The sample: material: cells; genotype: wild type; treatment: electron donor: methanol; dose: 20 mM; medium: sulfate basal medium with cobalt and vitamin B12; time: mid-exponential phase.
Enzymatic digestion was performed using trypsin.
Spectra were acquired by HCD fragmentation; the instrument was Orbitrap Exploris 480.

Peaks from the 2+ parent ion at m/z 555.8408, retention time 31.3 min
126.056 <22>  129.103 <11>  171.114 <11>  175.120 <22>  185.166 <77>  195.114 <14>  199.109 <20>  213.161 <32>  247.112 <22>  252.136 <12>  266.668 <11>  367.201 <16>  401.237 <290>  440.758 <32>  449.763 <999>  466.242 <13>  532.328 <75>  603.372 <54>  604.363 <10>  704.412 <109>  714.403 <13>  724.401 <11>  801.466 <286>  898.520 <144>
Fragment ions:
171.114 internal PT-CO
175.120 y1
185.166 a2
195.114 internal PP
199.109 internal PT
213.161 b2
367.201 internal PPTA
401.237 y7++
440.758 y8-H2O++
449.763 y8++
532.328 y4
704.412 y6
801.466 y7
898.520 y8
Assignment: LVPPTAPFLR
Certainty: very high, 99%
Chemical formula: C54H87N13O12; Explained intensity: 92%; Bonds covered: 5 of 9; From protein: 4Fe-4S ferredoxin (C3Y92_15350, A0A4P6HQR9); Protein positions: 126-135; Residues whose order the peaks leave open: L1-V2, T5-A6, P7-L9